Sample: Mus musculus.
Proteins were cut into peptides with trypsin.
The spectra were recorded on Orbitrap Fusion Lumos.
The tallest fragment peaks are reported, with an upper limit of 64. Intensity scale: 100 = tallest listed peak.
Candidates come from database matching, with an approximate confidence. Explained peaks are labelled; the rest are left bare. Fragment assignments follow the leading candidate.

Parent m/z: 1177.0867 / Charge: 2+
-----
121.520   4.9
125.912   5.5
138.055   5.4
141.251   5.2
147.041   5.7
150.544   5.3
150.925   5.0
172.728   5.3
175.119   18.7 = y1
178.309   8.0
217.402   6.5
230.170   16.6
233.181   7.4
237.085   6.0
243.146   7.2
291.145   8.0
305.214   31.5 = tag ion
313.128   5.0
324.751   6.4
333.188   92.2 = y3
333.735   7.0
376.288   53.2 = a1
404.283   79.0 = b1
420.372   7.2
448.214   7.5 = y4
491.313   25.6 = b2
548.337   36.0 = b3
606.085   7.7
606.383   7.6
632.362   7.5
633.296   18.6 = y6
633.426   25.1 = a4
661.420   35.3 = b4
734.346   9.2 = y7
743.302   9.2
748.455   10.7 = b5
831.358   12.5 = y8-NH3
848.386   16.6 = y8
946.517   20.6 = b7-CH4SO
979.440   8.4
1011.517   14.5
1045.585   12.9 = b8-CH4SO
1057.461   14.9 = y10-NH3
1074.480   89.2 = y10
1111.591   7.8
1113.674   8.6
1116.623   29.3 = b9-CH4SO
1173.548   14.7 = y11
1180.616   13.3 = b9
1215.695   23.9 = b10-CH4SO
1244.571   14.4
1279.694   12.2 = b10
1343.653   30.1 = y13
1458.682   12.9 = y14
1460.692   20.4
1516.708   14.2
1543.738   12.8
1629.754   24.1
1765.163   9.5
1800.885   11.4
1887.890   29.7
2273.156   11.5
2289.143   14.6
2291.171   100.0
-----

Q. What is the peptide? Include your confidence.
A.
* (tmtpro)-VSGISM(ox)DVAVPENTGQDSAR (confidence 0.99)

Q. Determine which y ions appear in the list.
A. y1, y3, y4, y6, y7, y8, y10, y11, y13 and y14.

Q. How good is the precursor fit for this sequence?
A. The deviation from the calculated m/z of 1177.0849 is +1.6 ppm.

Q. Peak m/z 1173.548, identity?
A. Ion: y11. m/z: 1173.548. Corresponds to the last 11 residues (VPENTGQDSAR), charge 1+.